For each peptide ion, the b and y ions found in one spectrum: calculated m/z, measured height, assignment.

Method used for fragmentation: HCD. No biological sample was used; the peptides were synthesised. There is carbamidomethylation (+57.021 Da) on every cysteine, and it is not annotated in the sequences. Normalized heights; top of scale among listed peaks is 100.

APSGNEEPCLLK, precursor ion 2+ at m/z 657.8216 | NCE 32
MZ 147.113 INT 24 [y1]
MZ 169.097 INT 29 [b2]
MZ 256.129 INT 8 [b3]
MZ 260.197 INT 17 [y2]
MZ 313.151 INT 6 [b4]
MZ 373.281 INT 6 [y3]
MZ 427.194 INT 5 [b5]
MZ 533.312 INT 6 [y4]
MZ 556.236 INT 5 [b6]
MZ 622.303 INT 100 [y11++]
MZ 630.364 INT 86 [y5]
MZ 685.279 INT 17 [b7]
MZ 759.407 INT 24 [y6]
MZ 888.450 INT 23 [y7]
MZ 942.362 INT 9 [b9]
MZ 1002.492 INT 15 [y8]
MZ 1055.446 INT 9 [b10]
MZ 1059.514 INT 43 [y9]
MZ 1146.546 INT 91 [y10]
MZ 1168.530 INT 2 [b11]
MZ 1243.599 INT 4 [y11]

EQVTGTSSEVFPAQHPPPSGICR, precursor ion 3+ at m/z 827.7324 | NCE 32
MZ 175.119 INT 2 [y1]
MZ 258.108 INT 29 [b2]
MZ 335.150 INT 1 [y2]
MZ 357.177 INT 7 [b3]
MZ 393.700 INT 3 [y7++]
MZ 442.226 INT 9 [y8++]
MZ 505.255 INT 1 [y4]
MZ 510.756 INT 3 [y9++]
MZ 658.830 INT 25 [y12++]
MZ 689.340 INT 6 [y6]
MZ 703.326 INT 2 [b7]
MZ 732.364 INT 18 [y13++]
MZ 781.898 INT 8 [y14++]
MZ 786.393 INT 15 [y7]
MZ 846.420 INT 6 [y15++]
MZ 883.445 INT 100 [y8]
MZ 889.936 INT 13 [y16++]
MZ 933.452 INT 18 [y17++]
MZ 983.976 INT 7 [y18++]
MZ 1012.486 INT 19 [y19++]
MZ 1020.504 INT 14 [y9]
MZ 1063.010 INT 25 [y20++]
MZ 1112.544 INT 12 [y21++]
MZ 1148.563 INT 3 [y10]
MZ 1219.600 INT 3 [y11]
MZ 1316.653 INT 20 [y12]
MZ 1463.721 INT 4 [y13]

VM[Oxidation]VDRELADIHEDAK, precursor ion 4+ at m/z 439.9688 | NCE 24
MZ 147.113 INT 11 [y1]
MZ 167.092 INT 4 [y3++]
MZ 218.150 INT 79 [y2]
MZ 247.111 INT 19 [b2]
MZ 300.143 INT 17 [y5++]
MZ 346.180 INT 2 [b3]
MZ 356.685 INT 83 [y6++]
MZ 373.679 INT 4 [b6++]
MZ 430.221 INT 6 [b7++]
MZ 432.552 INT 4 [b11+++]
MZ 432.890 INT 9 [y11+++]
MZ 449.717 INT 6 [y8++]
MZ 462.219 INT 15 [y4]
MZ 465.739 INT 4 [b8++]
MZ 471.232 INT 11 [y12+++]
MZ 504.255 INT 100 [y13+++]
MZ 513.908 INT 60 [b13+++]
MZ 523.253 INT 36 [b9++]
MZ 553.267 INT 96 [y14+++]
MZ 599.278 INT 15 [y5]
MZ 648.831 INT 4 [y11++]
MZ 706.344 INT 2 [y12++]
MZ 746.350 INT 4 [b6]
MZ 827.389 INT 2 [y7]
MZ 1045.498 INT 2 [b9]

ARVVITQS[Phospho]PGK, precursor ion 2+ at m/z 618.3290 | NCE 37
MZ 147.113 INT 38 [y1]
MZ 204.134 INT 29 [y2]
MZ 228.146 INT 16 [b2]
MZ 301.187 INT 100 [y3]
MZ 327.214 INT 8 [b3]
MZ 426.282 INT 32 [b4]
MZ 468.185 INT 3 [y4]
MZ 539.366 INT 54 [b5]
MZ 640.414 INT 45 [b6]
MZ 697.292 INT 4 [y6]
MZ 768.473 INT 48 [b7]
MZ 810.376 INT 4 [y7]